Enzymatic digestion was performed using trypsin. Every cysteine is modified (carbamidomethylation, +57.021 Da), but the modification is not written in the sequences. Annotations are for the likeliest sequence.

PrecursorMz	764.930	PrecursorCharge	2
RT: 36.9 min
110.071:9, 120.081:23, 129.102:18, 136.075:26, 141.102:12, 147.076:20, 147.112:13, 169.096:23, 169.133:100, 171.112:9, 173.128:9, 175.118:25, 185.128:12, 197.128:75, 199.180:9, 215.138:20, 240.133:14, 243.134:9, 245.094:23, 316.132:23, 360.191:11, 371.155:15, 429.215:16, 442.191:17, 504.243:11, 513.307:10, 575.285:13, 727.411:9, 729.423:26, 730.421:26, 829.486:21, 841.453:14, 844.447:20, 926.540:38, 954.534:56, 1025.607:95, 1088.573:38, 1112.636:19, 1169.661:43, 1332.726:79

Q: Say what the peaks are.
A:
y1+ +R: 175.118
y6+: 730.421
y7+ +V: 829.486
y9+ +PV: 1025.607
y9++: 513.307
y10+ +S: 1112.636
y11+ +G: 1169.661
y12+ +Y: 1332.726
b2+ +PV: 197.128
b3+ +Y: 360.191
b5+ +GS: 504.243
a2+: 169.133
immonium Y: 136.075

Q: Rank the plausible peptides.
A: PVYGSPVVTQLVNR 99%

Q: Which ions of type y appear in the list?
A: y1, y6, y7, y9, y10, y11 and y12.